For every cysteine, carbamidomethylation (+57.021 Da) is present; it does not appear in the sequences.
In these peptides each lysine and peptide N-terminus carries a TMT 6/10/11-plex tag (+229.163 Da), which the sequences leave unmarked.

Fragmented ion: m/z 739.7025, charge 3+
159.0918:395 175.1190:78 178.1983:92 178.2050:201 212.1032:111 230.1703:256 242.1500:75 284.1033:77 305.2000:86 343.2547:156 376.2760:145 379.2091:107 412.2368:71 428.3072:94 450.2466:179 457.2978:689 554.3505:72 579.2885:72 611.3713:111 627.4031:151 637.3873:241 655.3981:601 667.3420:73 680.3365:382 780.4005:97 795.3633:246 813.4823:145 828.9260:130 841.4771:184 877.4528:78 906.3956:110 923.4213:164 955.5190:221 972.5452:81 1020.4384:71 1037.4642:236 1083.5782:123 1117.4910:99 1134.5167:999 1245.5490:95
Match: LNPTWNQPNQDTEAGFR
Confidence: 0.99
Modified residues: only the fixed ones
Elemental formula: C94[13C]4H146N27[15N]O31
Theoretical neutral mass: 2216.0813 Da
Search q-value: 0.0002
From protein: MYG1 exonuclease (Myg1, Q9JK81)
Residues: 201-217
Annotation:
159.0918: W immonium
175.1190: y1
212.1032: internal NP
230.1703: tag ion
343.2547: b1
379.2091: y3
450.2466: y4
457.2978: b2
554.3505: b3
579.2885: y5
627.4031: a4
637.3873: b4-H2O
655.3981: b4
680.3365: y6
795.3633: y7
813.4823: a5
841.4771: b5
906.3956: y8-NH3
923.4213: y8
955.5190: b6
1020.4384: y9-NH3
1037.4642: y9
1083.5782: b7
1117.4910: y10-NH3
1134.5167: y10
1245.5490: y11-NH3

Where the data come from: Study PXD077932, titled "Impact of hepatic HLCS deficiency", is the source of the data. organism=Mus musculus. Sample conditions: run type: fraction series; material: liver; genotype: Hlcs floxed; time: 24 h fasted; tmt mix: eGFP-injected control and iCre-injected Hlcs liver knockout; fraction: 2. The protease used was trypsin. Instrument: Orbitrap Fusion Lumos, HCD.